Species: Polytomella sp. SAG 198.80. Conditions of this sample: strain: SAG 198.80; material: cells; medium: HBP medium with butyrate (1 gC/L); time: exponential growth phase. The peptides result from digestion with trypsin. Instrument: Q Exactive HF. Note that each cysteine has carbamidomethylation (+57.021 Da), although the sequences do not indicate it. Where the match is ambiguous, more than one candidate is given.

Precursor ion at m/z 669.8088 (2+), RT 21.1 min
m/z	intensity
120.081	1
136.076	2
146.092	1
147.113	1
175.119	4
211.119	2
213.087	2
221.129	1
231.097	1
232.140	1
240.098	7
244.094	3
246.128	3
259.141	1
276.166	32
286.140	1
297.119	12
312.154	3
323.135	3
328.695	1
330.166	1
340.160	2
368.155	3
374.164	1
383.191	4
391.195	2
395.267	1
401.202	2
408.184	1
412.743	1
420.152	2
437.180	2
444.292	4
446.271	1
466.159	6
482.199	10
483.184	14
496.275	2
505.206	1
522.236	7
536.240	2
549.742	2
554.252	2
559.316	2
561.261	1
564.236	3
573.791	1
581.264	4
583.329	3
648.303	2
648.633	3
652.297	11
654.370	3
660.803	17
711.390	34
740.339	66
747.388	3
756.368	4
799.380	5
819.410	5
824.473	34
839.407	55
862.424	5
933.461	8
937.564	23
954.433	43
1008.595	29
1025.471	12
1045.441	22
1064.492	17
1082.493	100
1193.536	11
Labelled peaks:
* 1082.493 = y10
* 740.339 = y6
* 839.407 = y7
* 954.433 = y8
* 276.166 = y2
* 1045.441 = b10-H2O
* 660.803 = precursor-H2O++
* 1064.492 = y10-H2O
* 483.184 = b5-NH3
* 1025.471 = y9
* 297.119 = b3-NH3
* 1193.536 = y11-NH3
* 482.199 = b5-H2O
* 522.236 = y4
* 240.098 = b2-NH3
* 799.380 = b8-H2O
* 581.264 = b6-H2O
* 175.119 = y1
* 368.155 = b4-NH3
* 244.094 = int(GAD)
* 391.195 = y3
* 505.206 = y4-NH3
* 286.140 = int(ADV)
* 120.081 = immonium F
* 374.164 = y3-NH3
* 259.141 = y2-NH3
Hits:
- QQGADVAFMDTR | high
Modifications: none
Molecular formula: C55H87N17O20S
Precursor mass error: -0.3 ppm
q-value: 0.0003
Source protein: ACT domain-containing protein (PPAR00522_LOCUS12570, A0A7S0V0Y4)
Protein positions: 230-241